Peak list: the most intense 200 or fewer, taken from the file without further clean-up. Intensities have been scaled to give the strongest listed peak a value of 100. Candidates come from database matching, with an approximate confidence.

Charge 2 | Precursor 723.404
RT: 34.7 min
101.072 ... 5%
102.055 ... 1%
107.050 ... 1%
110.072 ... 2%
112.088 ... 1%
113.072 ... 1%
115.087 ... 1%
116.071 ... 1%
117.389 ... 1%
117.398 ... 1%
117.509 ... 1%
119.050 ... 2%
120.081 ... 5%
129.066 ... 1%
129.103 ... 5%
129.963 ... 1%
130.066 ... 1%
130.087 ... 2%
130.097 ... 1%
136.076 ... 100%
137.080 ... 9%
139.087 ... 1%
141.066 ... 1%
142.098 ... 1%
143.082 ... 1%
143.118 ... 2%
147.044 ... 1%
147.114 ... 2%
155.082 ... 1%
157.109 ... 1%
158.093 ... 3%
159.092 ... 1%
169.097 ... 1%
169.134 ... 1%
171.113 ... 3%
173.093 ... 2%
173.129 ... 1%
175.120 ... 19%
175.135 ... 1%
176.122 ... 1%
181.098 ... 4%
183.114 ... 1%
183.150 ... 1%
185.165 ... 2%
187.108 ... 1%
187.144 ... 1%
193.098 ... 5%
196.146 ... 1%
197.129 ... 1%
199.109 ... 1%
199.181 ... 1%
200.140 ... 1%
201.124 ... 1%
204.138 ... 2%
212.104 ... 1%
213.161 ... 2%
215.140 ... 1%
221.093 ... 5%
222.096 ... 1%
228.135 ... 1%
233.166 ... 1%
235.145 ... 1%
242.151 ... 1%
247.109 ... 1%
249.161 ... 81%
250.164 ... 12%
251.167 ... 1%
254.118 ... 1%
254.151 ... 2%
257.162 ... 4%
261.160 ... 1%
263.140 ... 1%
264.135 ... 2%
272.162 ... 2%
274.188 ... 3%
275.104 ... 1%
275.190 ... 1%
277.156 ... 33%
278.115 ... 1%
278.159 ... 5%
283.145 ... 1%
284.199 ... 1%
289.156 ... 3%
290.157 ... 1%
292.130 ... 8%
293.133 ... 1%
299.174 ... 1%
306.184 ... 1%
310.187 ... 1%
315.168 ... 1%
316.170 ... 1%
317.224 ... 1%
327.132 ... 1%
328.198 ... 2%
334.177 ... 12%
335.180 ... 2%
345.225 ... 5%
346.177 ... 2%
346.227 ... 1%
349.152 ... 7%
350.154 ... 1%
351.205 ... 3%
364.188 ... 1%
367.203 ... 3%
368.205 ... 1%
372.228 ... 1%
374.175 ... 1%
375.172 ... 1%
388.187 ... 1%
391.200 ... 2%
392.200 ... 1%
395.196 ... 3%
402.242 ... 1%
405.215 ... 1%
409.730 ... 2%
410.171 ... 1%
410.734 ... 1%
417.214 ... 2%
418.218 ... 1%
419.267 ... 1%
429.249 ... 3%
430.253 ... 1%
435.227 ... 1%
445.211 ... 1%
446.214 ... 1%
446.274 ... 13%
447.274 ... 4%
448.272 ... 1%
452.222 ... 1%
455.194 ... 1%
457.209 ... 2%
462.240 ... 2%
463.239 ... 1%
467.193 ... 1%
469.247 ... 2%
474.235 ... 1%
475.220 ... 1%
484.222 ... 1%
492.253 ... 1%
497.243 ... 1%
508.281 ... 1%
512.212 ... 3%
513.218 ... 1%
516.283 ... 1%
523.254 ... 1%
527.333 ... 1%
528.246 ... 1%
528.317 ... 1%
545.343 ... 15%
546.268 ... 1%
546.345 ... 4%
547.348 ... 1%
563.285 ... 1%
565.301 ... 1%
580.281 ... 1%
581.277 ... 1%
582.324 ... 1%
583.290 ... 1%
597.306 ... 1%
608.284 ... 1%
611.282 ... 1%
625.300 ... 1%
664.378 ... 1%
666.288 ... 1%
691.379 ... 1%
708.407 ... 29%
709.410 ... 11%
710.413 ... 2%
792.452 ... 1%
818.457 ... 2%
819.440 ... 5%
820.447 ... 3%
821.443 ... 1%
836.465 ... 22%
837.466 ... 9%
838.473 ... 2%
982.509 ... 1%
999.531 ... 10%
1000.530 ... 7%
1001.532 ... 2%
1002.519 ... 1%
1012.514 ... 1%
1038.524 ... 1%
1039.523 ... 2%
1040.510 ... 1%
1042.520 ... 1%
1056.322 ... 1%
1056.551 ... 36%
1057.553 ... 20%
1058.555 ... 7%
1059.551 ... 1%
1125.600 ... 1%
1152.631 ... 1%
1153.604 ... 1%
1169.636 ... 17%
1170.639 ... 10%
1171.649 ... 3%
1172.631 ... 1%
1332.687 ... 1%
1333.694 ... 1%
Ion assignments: 175.120 y(1) +R, 274.188 y(2) +V, 345.225 y(3) +A, 446.274 y(4) +T, 545.343 y(5) +V, 708.407 y(6) +Y, 836.465 y(7) +Q, 999.531 y(8) +Y, 1056.551 y(9) +G, 1169.636 y(10) +L, 277.156 b(2) +LY, 157.109 y(1)-H2O, 158.093 y(1)-NH3, 257.162 y(2)-NH3, 328.198 y(3)-NH3, 527.333 y(5)-H2O, 528.317 y(5)-NH3, 691.379 y(6)-NH3, 818.457 y(7)-H2O, 819.440 y(7)-NH3, 409.730 y(7)-H2O 2+, 1039.523 y(9)-NH3, 372.228 b(3)-H2O, 429.249 b(4)-H2O, 982.509 b(8)-H2O, 249.161 a(2), 143.118 internal LG-CO, 155.082 internal TA-H2O, 171.113 internal LG, 173.093 internal TA, 173.129 internal VT-CO, 183.114 internal VT-H2O, 193.098 internal GY-CO, 201.124 internal VT, 221.093 internal GY, 235.145 internal YV-CO, 254.151 internal VTA-H2O, 263.140 internal YV, 264.135 internal YQ-CO, 272.162 internal VTA, 292.130 internal YQ, 334.177 internal YLG, 346.177 internal YVT-H2O, 349.152 internal GYQ, 364.188 internal YVT, 391.200 internal QYV, 435.227 internal YVTA, 455.194 internal YQY, 462.240 internal LGYQ, 497.243 internal YLGY, 512.212 internal GYQY, 101.072 imm(Q), 112.088 imm(R-NH3), 136.076 imm(Y), 137.080 imm(Y) M+1, 176.122 y(1) M+1, 222.096 internal GY M+1, 250.164 a(2) M+1, 251.167 a(2) M+2, 275.190 y(2) M+1, 278.159 b(2) M+1, 293.133 internal YQ M+1, 335.180 internal YLG M+1, 346.227 y(3) M+1, 350.154 internal GYQ M+1, 392.200 internal QYV M+1, 430.253 b(4)-H2O M+1, 447.274 y(4) M+1, 463.239 internal LGYQ M+1, 513.218 internal GYQY M+1, 546.345 y(5) M+1, 547.348 y(5) M+2, 709.410 y(6) M+1, 710.413 y(6) M+2, 820.447 y(7)-NH3 M+1, 821.443 y(7)-NH3 M+2, 837.466 y(7) M+1, 838.473 y(7) M+2, 1000.530 y(8) M+1, 1001.532 y(8) M+2, 1057.553 y(9) M+1, 1058.555 y(9) M+2, 1059.551 y(9) M+3, 1170.639 y(10) M+1, 1171.649 y(10) M+2
First choice: LYLGYQYVTAVR
Assignment confidence: 0.99
Competing matches: none in contention
Molecular formula: C69H104N16O18 | Monoisotopic mass: 1444.7715 Da | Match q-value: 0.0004 | Source protein: Transferrin-like domain-containing protein (Tf, H0UWJ0) | Protein positions: 332-343 | Precursor neutral mass: 1444.793 Da | Order not fixed by the main ion series: L1-Y2

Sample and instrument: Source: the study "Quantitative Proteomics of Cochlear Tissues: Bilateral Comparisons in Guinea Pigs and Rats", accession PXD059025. The study covers Rattus norvegicus and Cavia porcellus. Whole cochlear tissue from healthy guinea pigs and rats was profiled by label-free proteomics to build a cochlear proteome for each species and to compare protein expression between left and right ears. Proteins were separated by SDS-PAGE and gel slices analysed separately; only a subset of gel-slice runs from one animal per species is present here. Sample conditions: run type: fraction series; material: cochlea (whole tissue); health: healthy; extract: SDS-PAGE in-gel trypsin digest; fraction: gel slice 3. Enzyme used for proteolysis: trypsin. Acquisition details: instrument Q Exactive, fragmentation HCD.